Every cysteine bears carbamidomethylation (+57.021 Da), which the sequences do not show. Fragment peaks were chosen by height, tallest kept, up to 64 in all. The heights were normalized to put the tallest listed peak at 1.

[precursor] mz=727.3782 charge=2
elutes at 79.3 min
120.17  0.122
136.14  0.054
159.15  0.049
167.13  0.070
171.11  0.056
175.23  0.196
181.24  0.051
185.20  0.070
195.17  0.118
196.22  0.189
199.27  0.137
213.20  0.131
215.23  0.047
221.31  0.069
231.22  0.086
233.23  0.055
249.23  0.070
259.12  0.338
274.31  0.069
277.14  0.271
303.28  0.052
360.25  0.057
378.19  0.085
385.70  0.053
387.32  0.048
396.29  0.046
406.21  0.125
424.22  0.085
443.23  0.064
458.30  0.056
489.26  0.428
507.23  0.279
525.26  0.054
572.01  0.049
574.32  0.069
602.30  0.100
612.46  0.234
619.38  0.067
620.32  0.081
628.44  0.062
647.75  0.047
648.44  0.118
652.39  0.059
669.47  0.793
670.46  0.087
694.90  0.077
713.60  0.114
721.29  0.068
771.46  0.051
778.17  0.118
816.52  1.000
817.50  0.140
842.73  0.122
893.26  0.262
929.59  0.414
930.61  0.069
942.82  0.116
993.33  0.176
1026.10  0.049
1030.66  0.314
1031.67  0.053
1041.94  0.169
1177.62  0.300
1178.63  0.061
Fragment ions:
120.17,F immonium
175.23,y1
249.23,a2
259.12,b2-18
274.31,y2
277.14,b2
387.32,y3
396.29,a3
406.21,b3-18
424.22,b3
507.23,b4-18
525.26,b4
612.46,y5
620.32,b5-18
652.39,y6-17
669.47,y6
670.46,y6 iso1
816.52,y7
817.50,y7 iso1
929.59,y8
930.61,y8 iso1
1030.66,y9
1031.67,y9 iso1
1177.62,y10
1178.63,y10 iso1
Candidate peptides:
- EM(ox)FTLFGPQLVR [90%]
- EM(ox)FTLFGPQIVR [10%]
Modifications: oxidation on M2 | Calculated mass: 1452.7435 Da | Measured neutral mass: 1452.742 Da

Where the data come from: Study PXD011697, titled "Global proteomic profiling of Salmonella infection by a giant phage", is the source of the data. Sample conditions: organism: Salmonella enterica serovar Typhimurium; material: cells; medium: M9CA medium with glucose. Cleaved with trypsin. Instrument used: Orbitrap Fusion Lumos. Fragment m/z values are accurate only to about 0.5.